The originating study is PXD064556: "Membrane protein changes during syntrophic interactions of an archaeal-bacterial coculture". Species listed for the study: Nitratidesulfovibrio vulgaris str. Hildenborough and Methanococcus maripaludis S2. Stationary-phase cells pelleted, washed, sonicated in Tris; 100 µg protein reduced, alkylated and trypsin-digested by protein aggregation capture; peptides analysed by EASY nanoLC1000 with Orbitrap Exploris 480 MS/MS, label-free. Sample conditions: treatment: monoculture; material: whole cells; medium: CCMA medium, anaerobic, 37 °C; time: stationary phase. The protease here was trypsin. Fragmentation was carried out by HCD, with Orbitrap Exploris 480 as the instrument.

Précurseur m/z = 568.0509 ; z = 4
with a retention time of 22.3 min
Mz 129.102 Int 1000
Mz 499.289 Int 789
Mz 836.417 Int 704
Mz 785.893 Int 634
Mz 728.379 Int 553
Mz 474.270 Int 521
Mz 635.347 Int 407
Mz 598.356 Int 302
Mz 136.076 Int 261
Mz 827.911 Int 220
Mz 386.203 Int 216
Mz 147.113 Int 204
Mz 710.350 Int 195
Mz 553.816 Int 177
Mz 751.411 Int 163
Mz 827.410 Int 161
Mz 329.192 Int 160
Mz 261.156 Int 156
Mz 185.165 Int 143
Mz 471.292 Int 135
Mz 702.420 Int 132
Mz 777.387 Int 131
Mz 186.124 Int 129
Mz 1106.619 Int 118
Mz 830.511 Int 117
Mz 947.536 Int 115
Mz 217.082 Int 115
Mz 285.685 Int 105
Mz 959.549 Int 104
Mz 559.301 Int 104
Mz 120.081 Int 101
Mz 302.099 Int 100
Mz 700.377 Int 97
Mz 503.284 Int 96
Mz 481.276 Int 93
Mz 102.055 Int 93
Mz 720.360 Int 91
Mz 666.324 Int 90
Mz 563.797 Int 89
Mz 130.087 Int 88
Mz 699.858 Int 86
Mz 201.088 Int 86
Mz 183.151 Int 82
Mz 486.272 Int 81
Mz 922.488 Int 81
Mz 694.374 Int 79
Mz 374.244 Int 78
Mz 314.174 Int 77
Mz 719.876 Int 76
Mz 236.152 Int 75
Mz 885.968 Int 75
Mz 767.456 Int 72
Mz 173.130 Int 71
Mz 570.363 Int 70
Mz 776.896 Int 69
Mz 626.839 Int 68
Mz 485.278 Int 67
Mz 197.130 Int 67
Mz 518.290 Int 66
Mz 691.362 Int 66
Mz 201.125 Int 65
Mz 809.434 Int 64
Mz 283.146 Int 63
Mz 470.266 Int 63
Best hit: GKAEIVTDGEYFEKAKELNK
Posterior probability: 99%
Formula: C101H161N25O34
Theoretical neutral mass: 2268.1638 Da
Matched intensity: 72%
Bonds covered: 15 of 19
Protein: Pyridoxamine 5'-phosphate oxidase N-terminal domain-containing protein (MMP0624, Q6LZK3)
Position in protein: 78-97
Protein's organism: Methanococcus maripaludis
Order taken from the database: G1-K2, A3-E4, G9-E10, A15-K16
Fragment ions:
- 102.055: imm E
- 120.081: b3-H2O^2+
- 129.102: y1-H2O
- 130.087: y1-NH3
- 136.076: imm Y
- 147.113: y1
- 173.130: internal-VT-CO
- 186.124: b2
- 201.088: internal-AE
- 201.125: internal-VT
- 217.082: internal-TD
- 261.156: y2
- 302.099: internal-DGE
- 314.174: internal-AEI
- 374.244: y3
- 386.203: b4
- 471.292: a5
- 481.276: b5-H2O
- 485.278: y4-H2O
- 499.289: b5
- 503.284: y4
- 553.816: y9^2+
- 563.797: precursor-NH3^4+
- 570.363: a6
- 598.356: b6
- 626.839: y10-NH3^2+
- 635.347: y10^2+
- 691.362: y11-NH3^2+
- 702.420: y6
- 728.379: y12^2+
- 785.893: y13^2+
- 827.410: y14-H2O^2+
- 827.911: y14-NH3^2+
- 830.511: y7
- 836.417: y14^2+
- 959.549: y8
- 1106.619: y9